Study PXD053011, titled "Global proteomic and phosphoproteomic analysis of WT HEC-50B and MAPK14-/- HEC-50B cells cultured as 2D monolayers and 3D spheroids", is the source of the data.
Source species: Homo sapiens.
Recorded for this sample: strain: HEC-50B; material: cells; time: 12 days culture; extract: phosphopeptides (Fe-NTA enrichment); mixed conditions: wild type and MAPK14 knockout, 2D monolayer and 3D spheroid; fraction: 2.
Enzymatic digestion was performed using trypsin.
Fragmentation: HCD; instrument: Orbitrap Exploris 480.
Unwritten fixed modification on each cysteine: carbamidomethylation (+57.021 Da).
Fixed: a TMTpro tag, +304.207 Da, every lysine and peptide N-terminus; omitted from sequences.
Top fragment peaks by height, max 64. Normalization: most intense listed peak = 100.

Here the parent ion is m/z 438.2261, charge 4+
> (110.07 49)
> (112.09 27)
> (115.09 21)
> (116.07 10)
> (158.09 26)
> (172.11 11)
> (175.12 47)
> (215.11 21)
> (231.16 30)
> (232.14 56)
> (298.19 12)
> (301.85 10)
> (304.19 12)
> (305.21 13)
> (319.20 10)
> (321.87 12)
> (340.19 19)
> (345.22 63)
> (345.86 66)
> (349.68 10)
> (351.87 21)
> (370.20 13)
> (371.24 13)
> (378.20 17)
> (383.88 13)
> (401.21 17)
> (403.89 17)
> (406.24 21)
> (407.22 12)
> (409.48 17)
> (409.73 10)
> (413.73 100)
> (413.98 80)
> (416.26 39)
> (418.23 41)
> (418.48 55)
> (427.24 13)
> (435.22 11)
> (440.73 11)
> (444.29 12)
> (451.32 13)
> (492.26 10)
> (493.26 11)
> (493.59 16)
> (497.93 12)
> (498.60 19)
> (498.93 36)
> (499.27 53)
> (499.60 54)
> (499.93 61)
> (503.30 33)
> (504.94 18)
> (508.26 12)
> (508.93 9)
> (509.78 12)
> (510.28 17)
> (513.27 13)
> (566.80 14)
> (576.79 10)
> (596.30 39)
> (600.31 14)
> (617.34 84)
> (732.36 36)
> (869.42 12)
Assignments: y1 (175.12), y2 (232.14), y3 (345.22), y4 (416.26), y5 (503.30), y6 (617.34), y7 (732.36), y8 (869.42), y8++ (435.22), y9++ (513.27), b1++ (231.16), y1-NH3 (158.09), y2-NH3 (215.11), y6-NH3 (600.31), y11-H3PO4++ (596.30), p-H3PO4++++ (413.73), immonium H (110.07), immonium R-NH3 (112.09), tag ion (305.21), p-H3PO4++++ M+1 (413.98)
Proposed peptides:
* RPS[Phospho]RHDNSAIGR, almost certain, 99%
Molecular formula: C62[13C]7H118N25[15N]2O24P | Mass error: -0.2 ppm | Share of listed intensity explained: 48% | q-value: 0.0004 | Precursor neutral mass: 1748.875 Da